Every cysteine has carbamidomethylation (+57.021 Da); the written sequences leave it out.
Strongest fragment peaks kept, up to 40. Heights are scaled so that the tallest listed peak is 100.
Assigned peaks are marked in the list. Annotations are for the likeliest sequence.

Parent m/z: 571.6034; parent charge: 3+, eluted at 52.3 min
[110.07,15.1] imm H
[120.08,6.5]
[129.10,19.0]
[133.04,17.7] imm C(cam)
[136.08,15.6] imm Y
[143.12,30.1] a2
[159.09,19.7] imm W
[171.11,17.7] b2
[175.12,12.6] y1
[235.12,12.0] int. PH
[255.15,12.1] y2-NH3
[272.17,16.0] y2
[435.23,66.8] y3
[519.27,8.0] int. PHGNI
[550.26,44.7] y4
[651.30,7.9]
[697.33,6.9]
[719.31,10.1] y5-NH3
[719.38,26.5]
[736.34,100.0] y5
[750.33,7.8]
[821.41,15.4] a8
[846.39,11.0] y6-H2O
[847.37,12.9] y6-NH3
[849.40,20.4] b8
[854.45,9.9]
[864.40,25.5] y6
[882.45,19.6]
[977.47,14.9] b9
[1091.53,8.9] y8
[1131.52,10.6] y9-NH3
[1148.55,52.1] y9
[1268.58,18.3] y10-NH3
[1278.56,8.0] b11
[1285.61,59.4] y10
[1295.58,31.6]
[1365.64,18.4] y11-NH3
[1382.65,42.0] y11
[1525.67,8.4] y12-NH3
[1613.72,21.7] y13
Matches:
  VACPHGNIQWDYPR, 0.99
Modifications: only the fixed ones; Matched intensity: 85%; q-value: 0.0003; Measured neutral mass: 1711.788 Da

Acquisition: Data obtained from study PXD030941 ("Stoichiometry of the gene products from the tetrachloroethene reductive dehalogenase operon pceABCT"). Protein digestion was performed with trypsin. The instrument used was Orbitrap Exploris 480.